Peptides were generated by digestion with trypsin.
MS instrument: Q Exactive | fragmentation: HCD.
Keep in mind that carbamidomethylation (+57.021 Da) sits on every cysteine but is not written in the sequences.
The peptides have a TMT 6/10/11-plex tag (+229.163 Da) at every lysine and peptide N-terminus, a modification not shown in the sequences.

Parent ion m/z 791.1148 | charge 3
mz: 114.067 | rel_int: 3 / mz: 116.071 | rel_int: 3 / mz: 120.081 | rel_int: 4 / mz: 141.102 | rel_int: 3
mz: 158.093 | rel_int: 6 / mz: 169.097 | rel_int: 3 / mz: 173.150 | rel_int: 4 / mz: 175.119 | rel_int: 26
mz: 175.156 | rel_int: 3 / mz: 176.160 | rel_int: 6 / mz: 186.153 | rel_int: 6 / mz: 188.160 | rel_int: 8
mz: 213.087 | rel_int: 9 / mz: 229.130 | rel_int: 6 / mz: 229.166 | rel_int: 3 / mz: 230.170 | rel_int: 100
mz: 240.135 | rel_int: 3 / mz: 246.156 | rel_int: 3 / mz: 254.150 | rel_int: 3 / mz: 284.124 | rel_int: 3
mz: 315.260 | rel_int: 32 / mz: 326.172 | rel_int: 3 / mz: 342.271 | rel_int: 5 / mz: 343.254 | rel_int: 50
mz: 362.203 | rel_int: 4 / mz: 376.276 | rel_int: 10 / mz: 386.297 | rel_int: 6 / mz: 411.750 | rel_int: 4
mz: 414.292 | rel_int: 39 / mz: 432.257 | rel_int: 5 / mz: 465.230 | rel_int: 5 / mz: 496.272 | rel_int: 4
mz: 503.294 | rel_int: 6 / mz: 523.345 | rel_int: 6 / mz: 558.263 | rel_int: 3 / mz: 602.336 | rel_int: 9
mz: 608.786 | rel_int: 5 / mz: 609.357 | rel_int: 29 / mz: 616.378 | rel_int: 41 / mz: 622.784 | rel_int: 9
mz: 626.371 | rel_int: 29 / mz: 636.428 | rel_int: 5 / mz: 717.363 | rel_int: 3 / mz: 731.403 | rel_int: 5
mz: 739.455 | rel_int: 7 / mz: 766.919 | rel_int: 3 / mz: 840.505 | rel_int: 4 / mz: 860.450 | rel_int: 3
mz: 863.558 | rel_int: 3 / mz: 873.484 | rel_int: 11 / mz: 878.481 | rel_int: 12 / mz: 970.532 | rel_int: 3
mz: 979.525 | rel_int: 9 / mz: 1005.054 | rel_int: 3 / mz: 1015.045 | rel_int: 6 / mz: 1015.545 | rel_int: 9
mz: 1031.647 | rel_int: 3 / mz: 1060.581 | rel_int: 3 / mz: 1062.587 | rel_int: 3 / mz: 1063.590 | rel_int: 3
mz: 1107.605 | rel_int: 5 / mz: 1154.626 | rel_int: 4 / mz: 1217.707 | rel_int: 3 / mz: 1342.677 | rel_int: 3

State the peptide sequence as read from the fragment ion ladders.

The 3+ precursor ion, m/z 791.1148, has neutral mass 2370.323 Da.

y ladder from the C-terminus, baseline water + proton = 19.018:
y1 175.119: +156.101 = R
y2 246.156: +71.037 = A
y4 432.257: +186.101 = a gap that fits S + V (order open)
y5 503.294: +71.037 = A
y6 616.378: +113.084 = L/I
y7 731.403: +115.025 = D
y8 860.450: +129.047 = E
y9 1217.707: +357.257 = K(+229.16)
From the final y ion to the whole peptide (MH+): 1153.62 = a gap, left open

b series from the N-terminal end, starting value H+ (1.007):
b1 343.254: +342.247 = L/I with the terminal +229.16
b2 414.292: +71.038 = A
b4 626.371: +212.079 = a gap that fits D + P (order open)
b5 739.455: +113.084 = L/I
b6 840.505: +101.050 = T
b(n) 1154.626: +314.121 = a gap that fits Q + W (order open)

The steps fix LA[212.079]LT[314.121]KEDLA[186.101]AR, where a mass stands for residues that they leave open. Read L as L or I.

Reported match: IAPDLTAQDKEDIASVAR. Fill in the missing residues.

212.079 Da is PD, whose residues add up to 212.080.
314.121 Da is AQD, whose residues add up to 314.123.
186.101 Da is SV, whose residues add up to 186.100.
Whole peptide: calculated 2370.316 Da, measured 2370.323.

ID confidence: near certain
Peak annotations:
mz,ion
175.119,y(1)
246.156,y(2)
432.257,y(4)
503.294,y(5)
616.378,y(6)
731.403,y(7)
860.450,y(8)
1217.707,y(9)
609.357,y(9)++
873.484,y(14)++
979.525,y(16)++
1015.045,y(17)++
343.254,b(1)
414.292,b(2)
626.371,b(4)
739.455,b(5)
840.505,b(6)
1154.626,b(9)
878.481,b(12)++
1063.590,b(16)++
158.093,y(1)-NH3
229.130,y(2)-NH3
1005.054,b(15)-H2O++
315.260,a(1)
386.297,a(2)
141.102,AP-CO internal
169.097,AP internal
213.087,PD internal
284.124,APD internal
326.172,PDL internal
602.336,DKE internal
717.363,DKED internal
230.170,cleaved tag
1015.545,y(17)++ isotope